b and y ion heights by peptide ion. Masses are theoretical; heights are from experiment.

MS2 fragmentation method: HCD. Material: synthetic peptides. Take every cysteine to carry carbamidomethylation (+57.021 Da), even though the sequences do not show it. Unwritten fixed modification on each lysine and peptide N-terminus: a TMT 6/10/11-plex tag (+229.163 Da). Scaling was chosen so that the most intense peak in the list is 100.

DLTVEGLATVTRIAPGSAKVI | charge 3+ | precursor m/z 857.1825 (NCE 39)
231.1703 6 y2
345.1971 100 b1
450.7894 5 y7++
458.2812 38 b2
559.3289 42 b3
588.4282 10 y3
620.9006 2 y10++
658.3973 23 b4
671.4244 5 y11++
720.9586 2 y12++
743.4274 18 b12++
746.4974 5 y5
771.4825 9 y13++
787.4399 26 b5
799.9694 4 b13++
803.5188 7 y6
807.0010 5 y14++
835.4879 10 b14++
844.4614 36 b6
863.5430 2 y15++
892.0538 15 y16++
900.5716 39 y7
956.0411 3 b17++
956.5751 11 y17++
957.5454 16 b7
971.6087 17 y8
991.5596 4 b18++
1006.1093 10 y18++
1028.5825 10 b8
1056.6332 11 y19++
1084.6927 7 y9
1113.1752 12 y20++
1129.6302 6 b9
1341.8416 2 y11
1612.9948 2 y14
1669.9686 2 b14
1783.1003 2 y16
1912.1428 2 y17

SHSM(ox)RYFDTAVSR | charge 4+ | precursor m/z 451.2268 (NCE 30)
175.1190 15 y1
181.1133 8 y3++
216.6319 3 y4++
227.6342 18 b2++
262.1510 63 y2
267.1557 2 y5++
271.1502 5 b3++
282.1481 2 b5+++
317.2022 6 b1
336.5025 4 b6+++
361.2194 100 y3
385.5253 5 b7+++
422.7185 5 b5++
423.8676 60 b8+++
432.2565 64 y4
454.2611 11 b2
457.5502 10 b9+++
504.2502 3 b6++
533.3042 35 y5
557.7856 3 y9++
577.7844 6 b7++
631.3033 5 y10++
635.2979 49 b8++
648.3311 7 y6
674.8193 8 y11++
685.8217 26 b9++
721.3402 11 b10++

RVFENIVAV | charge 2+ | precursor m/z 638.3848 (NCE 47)
118.0863 14 y1
189.1234 14 y2
381.2290 51 b4++
386.2713 17 b1
438.2505 100 b5++
485.3397 4 b2
494.7925 8 b6++
544.3267 1 b7++
632.4081 5 b3
761.4507 26 b4
875.4937 73 b5
988.5778 4 b6

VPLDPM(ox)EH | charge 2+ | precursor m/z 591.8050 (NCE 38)
156.0768 67 y1
285.1194 13 y2
329.2386 63 b1
426.2914 2 b2
432.1548 4 y3
529.2075 27 y4
539.3754 9 b3
644.2344 1 y5
654.4024 100 b4
751.4551 3 b5
854.3713 4 y7
898.4905 2 b6
1027.5332 3 b7

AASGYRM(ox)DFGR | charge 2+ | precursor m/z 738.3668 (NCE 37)
175.1190 25 y1
232.1404 4 y2
301.2073 11 b1
372.2444 7 b2
379.2088 100 y3
418.2348 4 b6++
459.2765 5 b3
494.2358 7 y4
516.2979 5 b4
549.2660 3 b8++
679.3613 6 b5
835.4623 5 b6
1097.5247 13 b8

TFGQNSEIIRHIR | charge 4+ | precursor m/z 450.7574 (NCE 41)
175.1190 57 y1
213.1346 2 y3++
288.2030 11 y2
291.1852 6 y4++
331.2179 100 b1
347.7272 12 y5++
404.2692 23 y6++
425.2619 25 y3
468.7905 11 y7++
478.2863 54 b2
512.3065 24 y8++
535.3077 45 b3
569.3280 18 y9++
581.3630 2 y4
663.3663 12 b4

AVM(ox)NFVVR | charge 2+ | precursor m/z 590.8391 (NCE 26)
175.1190 100 y1
274.1874 5 y2
301.2073 35 b1
400.2757 20 b2
520.3242 4 y4
547.3112 10 b3
634.3671 6 y5
661.3541 19 b4
781.4025 8 y6
808.4225 27 b5
880.4709 18 y7
907.4909 39 b6
1006.5593 43 b7

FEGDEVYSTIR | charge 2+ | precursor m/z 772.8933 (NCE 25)
175.1190 100 y1
288.2030 6 y2
377.2386 30 b1
506.2812 37 b2
639.3461 9 y5
678.3297 71 b4
738.4145 20 y6
807.3722 28 b5
867.4570 48 y7
906.4406 27 b6
1039.5055 26 y9
1168.5481 17 y10
1257.5836 10 b9
1370.6677 10 b10

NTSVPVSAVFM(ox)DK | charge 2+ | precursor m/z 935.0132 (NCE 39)
344.2131 30 b1
376.2757 74 y1
445.2608 26 b2
491.3027 15 y2
532.2928 100 b3
631.3613 72 b4
638.3381 2 y3
728.4140 3 b5
785.4065 3 y4
827.4824 8 b6
884.4749 1 y5
914.5145 5 b7
985.5516 6 b8
1042.5441 2 y7
1084.6200 5 b9
1231.6884 2 b10
1238.6653 4 y9

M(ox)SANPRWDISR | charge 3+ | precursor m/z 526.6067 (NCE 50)
175.1190 100 y1
262.1510 22 y2
375.2350 89 y3
377.2056 4 b1
464.2376 14 b2
465.2512 12 y7++
490.2620 28 y4
522.2727 2 y8++
535.2748 3 b3
557.7913 16 y9++
601.3073 6 y10++
649.3177 2 b4
676.3413 44 y5

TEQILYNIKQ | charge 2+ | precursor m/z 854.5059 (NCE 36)
331.2179 30 b1
460.2605 45 b2
504.3343 58 y2
588.3190 100 b3
617.4184 27 y3
701.4031 89 b4
731.4613 48 y4
781.4713 57 b9++
814.4872 100 b5
894.5247 54 y5
977.5505 51 b6
1007.6087 52 y6
1091.5934 75 b7
1120.6927 23 y7
1204.6775 36 b8
1248.7513 14 y8
1377.7939 17 y9